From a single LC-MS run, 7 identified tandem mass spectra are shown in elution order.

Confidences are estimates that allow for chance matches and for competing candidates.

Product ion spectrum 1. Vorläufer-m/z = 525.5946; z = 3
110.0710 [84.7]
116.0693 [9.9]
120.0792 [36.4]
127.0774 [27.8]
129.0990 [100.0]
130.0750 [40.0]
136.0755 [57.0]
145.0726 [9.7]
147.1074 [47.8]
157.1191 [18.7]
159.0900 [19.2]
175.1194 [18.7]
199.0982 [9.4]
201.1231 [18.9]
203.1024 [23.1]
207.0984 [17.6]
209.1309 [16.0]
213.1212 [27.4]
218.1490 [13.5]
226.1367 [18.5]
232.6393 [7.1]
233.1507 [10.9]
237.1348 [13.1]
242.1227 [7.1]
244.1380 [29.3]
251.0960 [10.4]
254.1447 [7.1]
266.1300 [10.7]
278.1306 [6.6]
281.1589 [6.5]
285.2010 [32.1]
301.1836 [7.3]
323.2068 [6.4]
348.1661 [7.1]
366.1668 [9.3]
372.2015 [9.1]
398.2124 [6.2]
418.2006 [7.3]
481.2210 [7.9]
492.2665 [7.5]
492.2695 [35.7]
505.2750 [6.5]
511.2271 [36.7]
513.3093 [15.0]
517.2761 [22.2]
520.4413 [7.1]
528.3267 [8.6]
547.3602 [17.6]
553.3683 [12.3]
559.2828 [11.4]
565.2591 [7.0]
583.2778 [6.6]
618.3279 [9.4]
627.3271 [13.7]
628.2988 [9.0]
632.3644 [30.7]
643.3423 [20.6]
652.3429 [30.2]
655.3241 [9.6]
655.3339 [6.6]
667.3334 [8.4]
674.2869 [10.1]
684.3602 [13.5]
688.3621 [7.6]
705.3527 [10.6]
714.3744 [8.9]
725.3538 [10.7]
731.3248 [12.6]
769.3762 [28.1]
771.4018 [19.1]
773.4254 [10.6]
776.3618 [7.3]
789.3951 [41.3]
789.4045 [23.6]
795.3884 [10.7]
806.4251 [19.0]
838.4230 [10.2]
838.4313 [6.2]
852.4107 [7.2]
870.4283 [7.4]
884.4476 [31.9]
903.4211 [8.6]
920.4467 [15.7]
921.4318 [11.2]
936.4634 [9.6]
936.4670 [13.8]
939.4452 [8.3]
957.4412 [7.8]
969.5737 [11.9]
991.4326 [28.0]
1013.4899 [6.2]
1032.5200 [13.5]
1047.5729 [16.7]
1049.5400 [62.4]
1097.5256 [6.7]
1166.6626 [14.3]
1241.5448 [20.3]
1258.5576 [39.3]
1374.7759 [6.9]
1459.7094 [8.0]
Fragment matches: 218.1490 y2 +AK | 618.3279 y5 +WDV | 705.3527 y6 +S | 920.4467 y8 +NT | 492.2665 b4 | 655.3339 b5 +Y | 769.3762 b6 +N | 870.4283 b7 +T | 957.4412 b8 +S | 1258.5576 b10 +WD | 201.1231 y2-NH3 | 903.4211 y8-NH3 | 237.1348 b2-NH3 | 852.4107 b7-H2O | 939.4452 b8-H2O | 1241.5448 b10-NH3 | 110.0710 imm H | 136.0755 imm Y | 159.0900 imm W
Sequence: RPTHYNTSWDVAK
Chance of being right: 99%
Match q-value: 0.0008

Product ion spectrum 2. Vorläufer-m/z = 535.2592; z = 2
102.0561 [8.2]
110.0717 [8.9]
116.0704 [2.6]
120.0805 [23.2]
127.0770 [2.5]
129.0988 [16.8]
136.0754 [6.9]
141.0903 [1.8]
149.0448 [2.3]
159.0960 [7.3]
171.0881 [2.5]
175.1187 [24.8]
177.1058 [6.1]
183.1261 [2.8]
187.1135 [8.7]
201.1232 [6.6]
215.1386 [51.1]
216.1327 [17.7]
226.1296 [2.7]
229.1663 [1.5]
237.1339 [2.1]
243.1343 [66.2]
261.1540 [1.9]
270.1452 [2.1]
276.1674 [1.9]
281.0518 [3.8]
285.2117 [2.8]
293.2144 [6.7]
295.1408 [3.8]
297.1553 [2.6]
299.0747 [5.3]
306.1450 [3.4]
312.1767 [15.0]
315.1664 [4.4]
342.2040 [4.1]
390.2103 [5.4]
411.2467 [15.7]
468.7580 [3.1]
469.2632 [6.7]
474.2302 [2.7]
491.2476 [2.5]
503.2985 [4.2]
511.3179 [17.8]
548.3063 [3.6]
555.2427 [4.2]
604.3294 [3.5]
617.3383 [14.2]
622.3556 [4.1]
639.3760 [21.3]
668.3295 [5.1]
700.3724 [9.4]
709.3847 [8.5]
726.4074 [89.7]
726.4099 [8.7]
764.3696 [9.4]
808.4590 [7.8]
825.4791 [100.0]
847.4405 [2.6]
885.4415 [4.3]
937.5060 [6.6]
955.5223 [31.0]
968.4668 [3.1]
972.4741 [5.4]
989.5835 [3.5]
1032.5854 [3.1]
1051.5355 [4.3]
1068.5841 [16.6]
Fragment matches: 175.1187 y1 +R | 276.1674 y2 +T | 390.2103 y3 +N | 503.2985 y4 +L | 617.3383 y5 +N | 764.3696 y6 +M(+15.99) | 968.4668 y8 +GF | 306.1450 b3 +TGF | 700.3724 y6-CH4SO | 847.4405 y7-CH4SO | 120.0805 imm F
Sequence: TGFM(+15.99)NLNTR
Chance of being right: 90%
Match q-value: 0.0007

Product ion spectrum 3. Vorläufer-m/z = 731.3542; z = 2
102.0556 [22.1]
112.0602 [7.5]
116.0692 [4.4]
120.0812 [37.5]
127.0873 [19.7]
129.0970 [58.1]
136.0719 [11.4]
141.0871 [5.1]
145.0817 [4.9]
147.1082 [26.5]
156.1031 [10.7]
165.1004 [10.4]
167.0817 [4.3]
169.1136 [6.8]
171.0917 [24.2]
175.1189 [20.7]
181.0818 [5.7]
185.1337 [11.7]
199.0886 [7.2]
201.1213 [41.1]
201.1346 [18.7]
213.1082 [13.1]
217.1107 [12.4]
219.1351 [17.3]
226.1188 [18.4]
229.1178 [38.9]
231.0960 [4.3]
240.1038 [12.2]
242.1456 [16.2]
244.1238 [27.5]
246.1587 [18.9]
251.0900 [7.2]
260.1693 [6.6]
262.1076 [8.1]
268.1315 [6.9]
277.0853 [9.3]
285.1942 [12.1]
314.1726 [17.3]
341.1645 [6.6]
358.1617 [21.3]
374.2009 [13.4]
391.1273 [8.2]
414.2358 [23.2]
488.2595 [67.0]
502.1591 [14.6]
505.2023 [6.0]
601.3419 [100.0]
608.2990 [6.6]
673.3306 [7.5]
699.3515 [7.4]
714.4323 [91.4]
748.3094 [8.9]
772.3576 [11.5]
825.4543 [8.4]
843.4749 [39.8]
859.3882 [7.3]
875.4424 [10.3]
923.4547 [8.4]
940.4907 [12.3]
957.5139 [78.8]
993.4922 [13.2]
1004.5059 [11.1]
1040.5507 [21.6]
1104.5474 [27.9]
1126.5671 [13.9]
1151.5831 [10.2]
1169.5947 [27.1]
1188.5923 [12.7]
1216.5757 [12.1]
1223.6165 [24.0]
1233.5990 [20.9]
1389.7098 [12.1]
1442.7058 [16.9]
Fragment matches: 175.1189 y1 +R | 246.1587 y2 +A | 488.2595 y4 +NQ | 601.3419 y5 +I | 714.4323 y6 +I | 843.4749 y7 +E | 957.5139 y8 +N | 1104.5474 y9 +M(+15.99) | 1233.5990 y10 +E | 229.1178 b2 +VE | 358.1617 b3 +E | 505.2023 b4 +M(+15.99) | 1216.5757 b10 | 825.4543 y7-H2O | 940.4907 y8-NH3 | 1040.5507 y9-CH4SO | 1169.5947 y10-CH4SO | 608.2990 y10-H2O^2+ | 201.1213 a2 | 277.0853 internal EM(+15.99) | 391.1273 internal EM(+15.99)N | 102.0556 imm E
Sequence: VEEM(+15.99)NEIINQAR
Chance of being right: 99%
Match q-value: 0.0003

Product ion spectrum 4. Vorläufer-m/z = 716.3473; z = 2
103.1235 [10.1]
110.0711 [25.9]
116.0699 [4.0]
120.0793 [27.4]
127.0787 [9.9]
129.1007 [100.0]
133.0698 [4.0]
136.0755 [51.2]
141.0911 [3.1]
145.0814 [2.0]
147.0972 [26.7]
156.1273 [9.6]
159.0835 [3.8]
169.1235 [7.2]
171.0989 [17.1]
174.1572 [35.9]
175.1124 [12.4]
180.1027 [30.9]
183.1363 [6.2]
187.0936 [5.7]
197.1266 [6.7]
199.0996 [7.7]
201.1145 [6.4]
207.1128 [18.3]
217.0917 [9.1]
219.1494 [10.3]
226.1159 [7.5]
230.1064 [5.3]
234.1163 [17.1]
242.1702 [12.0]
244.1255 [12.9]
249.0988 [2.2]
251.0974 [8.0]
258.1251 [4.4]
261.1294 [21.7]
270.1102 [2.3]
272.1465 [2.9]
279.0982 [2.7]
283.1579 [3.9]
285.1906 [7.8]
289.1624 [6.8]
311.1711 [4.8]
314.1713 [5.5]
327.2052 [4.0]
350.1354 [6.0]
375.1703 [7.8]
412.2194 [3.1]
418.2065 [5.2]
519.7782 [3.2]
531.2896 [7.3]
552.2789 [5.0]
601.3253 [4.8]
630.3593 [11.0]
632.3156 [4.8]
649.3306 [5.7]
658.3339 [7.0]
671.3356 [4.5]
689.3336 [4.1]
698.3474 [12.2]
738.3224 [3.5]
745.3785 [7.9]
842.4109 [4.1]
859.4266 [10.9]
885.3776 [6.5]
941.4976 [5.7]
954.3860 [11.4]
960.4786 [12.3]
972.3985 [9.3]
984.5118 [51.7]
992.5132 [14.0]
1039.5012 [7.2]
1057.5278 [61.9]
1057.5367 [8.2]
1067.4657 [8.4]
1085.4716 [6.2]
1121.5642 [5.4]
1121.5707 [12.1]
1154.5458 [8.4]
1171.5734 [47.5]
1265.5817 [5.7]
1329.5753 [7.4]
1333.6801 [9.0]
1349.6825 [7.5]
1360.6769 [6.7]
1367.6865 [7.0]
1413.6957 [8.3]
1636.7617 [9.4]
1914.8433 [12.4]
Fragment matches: 289.1624 y2 +NR | 418.2065 y3 +E | 531.2896 y4 +L | 630.3593 y5 +V | 745.3785 y6 +D | 859.4266 y7 +N | 960.4786 y8 +T | 1057.5278 y9 +P | 1171.5734 y10 +N | 261.1294 b2 +IM(+15.99) | 375.1703 b3 +N | 842.4109 y7-NH3 | 1154.5458 y10-NH3 | 311.1711 b3-CH4SO
Sequence: IM(+15.99)NPTNDVLENR
Chance of being right: 99%
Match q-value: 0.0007

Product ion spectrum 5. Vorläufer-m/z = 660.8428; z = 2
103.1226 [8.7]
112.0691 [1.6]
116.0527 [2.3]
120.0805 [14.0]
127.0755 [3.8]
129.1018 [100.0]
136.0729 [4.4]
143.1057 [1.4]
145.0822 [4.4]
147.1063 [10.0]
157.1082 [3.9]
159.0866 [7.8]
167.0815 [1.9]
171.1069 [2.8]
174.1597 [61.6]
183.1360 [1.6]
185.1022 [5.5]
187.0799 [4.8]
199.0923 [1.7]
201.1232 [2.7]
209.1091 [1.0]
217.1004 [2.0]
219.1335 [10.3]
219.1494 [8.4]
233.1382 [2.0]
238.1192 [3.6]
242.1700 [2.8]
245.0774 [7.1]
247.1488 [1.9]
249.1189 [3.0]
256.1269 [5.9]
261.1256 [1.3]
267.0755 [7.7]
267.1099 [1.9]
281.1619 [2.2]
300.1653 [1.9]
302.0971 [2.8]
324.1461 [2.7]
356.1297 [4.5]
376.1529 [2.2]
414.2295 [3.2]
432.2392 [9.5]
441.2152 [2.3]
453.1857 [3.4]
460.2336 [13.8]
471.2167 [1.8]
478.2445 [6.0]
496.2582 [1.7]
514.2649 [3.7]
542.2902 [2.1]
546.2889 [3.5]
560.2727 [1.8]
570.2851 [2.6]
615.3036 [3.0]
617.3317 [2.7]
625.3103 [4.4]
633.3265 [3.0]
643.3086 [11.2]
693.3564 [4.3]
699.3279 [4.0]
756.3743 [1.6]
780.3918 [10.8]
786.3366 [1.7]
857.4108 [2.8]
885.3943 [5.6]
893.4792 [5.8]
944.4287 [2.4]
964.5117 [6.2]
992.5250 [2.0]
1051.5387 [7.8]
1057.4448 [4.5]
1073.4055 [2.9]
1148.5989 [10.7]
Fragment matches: 546.2889 y5 | 693.3564 y6 +F | 780.3918 y7 +S | 893.4792 y8 +L | 964.5117 y9 +A | 1051.5387 y10 +S | 1148.5989 y11 +P | 129.1018 y1-H2O | 120.0805 imm F
Sequence: ATPSALSFSPSQK
Chance of being right: 90%
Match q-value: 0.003

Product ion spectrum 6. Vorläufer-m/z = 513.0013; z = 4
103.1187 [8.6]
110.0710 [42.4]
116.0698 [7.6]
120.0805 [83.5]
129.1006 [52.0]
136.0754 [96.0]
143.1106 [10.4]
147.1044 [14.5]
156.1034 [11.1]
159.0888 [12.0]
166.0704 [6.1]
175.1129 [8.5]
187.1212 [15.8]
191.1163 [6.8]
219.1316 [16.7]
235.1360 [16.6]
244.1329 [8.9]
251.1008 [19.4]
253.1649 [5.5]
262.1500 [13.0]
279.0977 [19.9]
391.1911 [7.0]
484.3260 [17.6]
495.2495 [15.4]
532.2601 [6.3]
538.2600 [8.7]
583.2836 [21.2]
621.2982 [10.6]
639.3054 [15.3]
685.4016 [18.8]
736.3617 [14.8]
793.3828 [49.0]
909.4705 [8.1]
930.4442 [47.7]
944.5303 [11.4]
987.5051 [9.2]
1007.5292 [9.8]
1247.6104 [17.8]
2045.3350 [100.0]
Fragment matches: 262.1500 y2 +SR | 391.1911 y3 +E | 736.3617 y6 +PTF | 793.3828 y7 +G | 930.4442 y8 +H | 1247.6104 y11 +AFV | 538.2600 b5 | 639.3054 b6 +T | 621.2982 b6-H2O | 110.0710 imm H | 120.0805 imm F | 136.0754 imm Y
Sequence: TIHEGTYAFVHGPTFESR
Chance of being right: 90%
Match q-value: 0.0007

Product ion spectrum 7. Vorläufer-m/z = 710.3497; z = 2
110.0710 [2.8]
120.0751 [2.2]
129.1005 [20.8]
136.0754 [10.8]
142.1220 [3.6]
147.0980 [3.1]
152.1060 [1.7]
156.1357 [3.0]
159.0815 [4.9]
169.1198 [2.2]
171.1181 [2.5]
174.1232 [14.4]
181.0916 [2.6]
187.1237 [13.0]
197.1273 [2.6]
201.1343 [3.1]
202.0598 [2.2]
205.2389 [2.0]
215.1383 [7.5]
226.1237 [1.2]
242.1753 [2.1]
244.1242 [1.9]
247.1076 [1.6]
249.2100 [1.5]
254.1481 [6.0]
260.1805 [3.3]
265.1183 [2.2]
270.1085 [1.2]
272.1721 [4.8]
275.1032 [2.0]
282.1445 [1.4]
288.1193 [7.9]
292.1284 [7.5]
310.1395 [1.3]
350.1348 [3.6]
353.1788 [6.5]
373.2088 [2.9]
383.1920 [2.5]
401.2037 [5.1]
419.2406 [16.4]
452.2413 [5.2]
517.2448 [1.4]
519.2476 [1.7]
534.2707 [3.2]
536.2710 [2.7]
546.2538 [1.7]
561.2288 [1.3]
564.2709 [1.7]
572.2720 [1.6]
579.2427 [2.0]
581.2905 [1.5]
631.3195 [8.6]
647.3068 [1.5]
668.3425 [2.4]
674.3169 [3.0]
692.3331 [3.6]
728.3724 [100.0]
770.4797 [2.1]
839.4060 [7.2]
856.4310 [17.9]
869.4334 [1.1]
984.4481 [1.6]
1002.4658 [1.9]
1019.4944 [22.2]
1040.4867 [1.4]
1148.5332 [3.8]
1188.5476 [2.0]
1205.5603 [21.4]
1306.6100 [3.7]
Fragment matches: 272.1721 y2 +PR | 419.2406 y3 +F | 534.2707 y4 +D | 631.3195 y5 +P | 728.3724 y6 +P | 856.4310 y7 +Q | 1019.4944 y8 +Y | 1205.5603 y10 +GE | 1306.6100 y11 +T | 215.1383 b2 +LT | 401.2037 b4 +GE | 564.2709 b5 +Y | 692.3331 b6 +Q | 1148.5332 b10 | 517.2448 y4-NH3 | 839.4060 y7-NH3 | 1002.4658 y8-NH3 | 197.1273 b2-H2O | 254.1481 b3-H2O | 383.1920 b4-H2O | 546.2538 b5-H2O | 674.3169 b6-H2O | 373.2088 a4 | 536.2710 a5 | 270.1085 internal TGE-H2O | 288.1193 internal TGE | 292.1284 internal YQ | 310.1395 internal PPD | 350.1348 internal GEY | 136.0754 imm Y
Sequence: LTGEYQPPDFPR
Chance of being right: 99%
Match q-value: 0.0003

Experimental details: Proteolysis was carried out with trypsin.